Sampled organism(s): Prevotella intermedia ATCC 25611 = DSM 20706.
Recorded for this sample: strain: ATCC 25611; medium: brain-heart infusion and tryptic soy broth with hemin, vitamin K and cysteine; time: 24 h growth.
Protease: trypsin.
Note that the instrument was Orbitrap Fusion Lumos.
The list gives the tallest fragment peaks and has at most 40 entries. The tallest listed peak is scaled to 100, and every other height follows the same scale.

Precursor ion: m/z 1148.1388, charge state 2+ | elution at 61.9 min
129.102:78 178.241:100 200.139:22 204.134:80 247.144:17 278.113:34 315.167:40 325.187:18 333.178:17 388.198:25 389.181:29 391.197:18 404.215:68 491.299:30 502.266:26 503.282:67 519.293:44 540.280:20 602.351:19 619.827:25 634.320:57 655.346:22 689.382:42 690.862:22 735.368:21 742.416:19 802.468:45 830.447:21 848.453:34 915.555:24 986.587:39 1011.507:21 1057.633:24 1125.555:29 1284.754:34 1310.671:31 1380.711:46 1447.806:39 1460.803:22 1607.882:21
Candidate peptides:
* KYNIDTIYNLAALLSVVAEGK 90%
Monoisotopic mass: 2294.2522 Da | Precursor error: +4.7 ppm | Cleavages seen: 16 of 20 | Neutral mass: 2294.263 Da
Annotation: 204.134 y2, 129.102 y1-H2O, 404.215 y4, 503.282 y5, 634.320 b5, 1380.711 b12, 802.468 y8, 519.293 b4, 689.382 y7, 315.167 y3-H2O, 1447.806 y14, 986.587 y10, 1284.754 y13, 848.453 b7, 278.113 internal YN, 491.299 a4, 389.181 b3-NH3, 1125.555 b9, 502.266 b4-NH3, 388.198 b3-H2O, 619.827 b10²⁺, 915.555 y9, 1057.633 y11, 655.346 b11²⁺, 690.862 b12²⁺, 735.368 b6, 1011.507 b8, 830.447 b7-H2O, 602.351 y6, 391.197 internal YNI, 333.178 y3